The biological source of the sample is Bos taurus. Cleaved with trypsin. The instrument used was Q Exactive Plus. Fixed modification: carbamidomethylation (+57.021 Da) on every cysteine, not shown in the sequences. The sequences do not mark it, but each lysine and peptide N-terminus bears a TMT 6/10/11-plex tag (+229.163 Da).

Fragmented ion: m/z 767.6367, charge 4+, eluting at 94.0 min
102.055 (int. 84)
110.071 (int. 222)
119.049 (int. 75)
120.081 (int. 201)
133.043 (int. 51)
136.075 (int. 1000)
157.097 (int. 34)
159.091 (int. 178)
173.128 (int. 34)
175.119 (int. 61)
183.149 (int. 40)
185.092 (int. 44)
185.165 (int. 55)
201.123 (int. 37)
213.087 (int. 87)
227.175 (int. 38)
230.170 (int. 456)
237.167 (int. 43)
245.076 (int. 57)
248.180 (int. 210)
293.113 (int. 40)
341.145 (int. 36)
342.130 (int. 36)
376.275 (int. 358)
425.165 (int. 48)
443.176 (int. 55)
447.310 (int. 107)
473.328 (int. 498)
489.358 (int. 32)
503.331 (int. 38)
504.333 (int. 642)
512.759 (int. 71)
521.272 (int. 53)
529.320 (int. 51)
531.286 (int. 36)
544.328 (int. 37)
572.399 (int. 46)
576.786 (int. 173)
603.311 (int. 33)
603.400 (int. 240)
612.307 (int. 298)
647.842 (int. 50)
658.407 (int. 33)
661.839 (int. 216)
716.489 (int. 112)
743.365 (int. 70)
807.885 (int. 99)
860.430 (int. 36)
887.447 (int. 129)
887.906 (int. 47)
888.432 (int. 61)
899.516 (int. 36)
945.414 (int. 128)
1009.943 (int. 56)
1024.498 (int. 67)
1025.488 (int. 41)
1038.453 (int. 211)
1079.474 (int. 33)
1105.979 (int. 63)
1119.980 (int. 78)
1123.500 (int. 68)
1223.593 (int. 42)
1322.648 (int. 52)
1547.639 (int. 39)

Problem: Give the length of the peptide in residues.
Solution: Residues: 22.

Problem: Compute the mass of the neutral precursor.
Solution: 3066.518 Da, found by subtracting 1.00728 from the m/z and multiplying the difference by 4.

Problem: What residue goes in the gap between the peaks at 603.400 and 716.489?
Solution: It works out to 113.089, which fits leucine or isoleucine (L/I) (residue mass 113.084).

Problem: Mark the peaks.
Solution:
* 376.275 = y1+
* 447.310 = y2+
* 504.333 = y3+
* 603.400 = y4+
* 716.489 = y5+
* 887.447 = b5+
* 1024.498 = b6+
* 512.759 = b6++
* 576.786 = b7++
* 1223.593 = b8+
* 612.307 = b8++
* 1322.648 = b9+
* 661.839 = b9++
* 743.365 = b10++
* 807.885 = b11++
* 887.906 = b12++
* 945.414 = b13++
* 1009.943 = b14++
* 1038.453 = b15++
* 1119.980 = b16++
* 603.311 = b8-H2O++
* 157.097 = internal VG
* 227.175 = internal IL
* 245.076 = internal DE
* 293.113 = internal YE
* 102.055 = imm E
* 110.071 = imm H
* 120.081 = imm F
* 133.043 = imm C(cam)
* 136.075 = imm Y
* 230.170 = whole tag

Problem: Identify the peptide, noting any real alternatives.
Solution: FFTFDHQAVYECDEGYILVGAK (prob. 99%)

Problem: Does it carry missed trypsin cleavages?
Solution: None present.

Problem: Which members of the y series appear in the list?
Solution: y1, y2, y3, y4 and y5.

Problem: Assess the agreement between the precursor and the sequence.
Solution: We calculate m/z 767.6373, so the error is -0.8 ppm.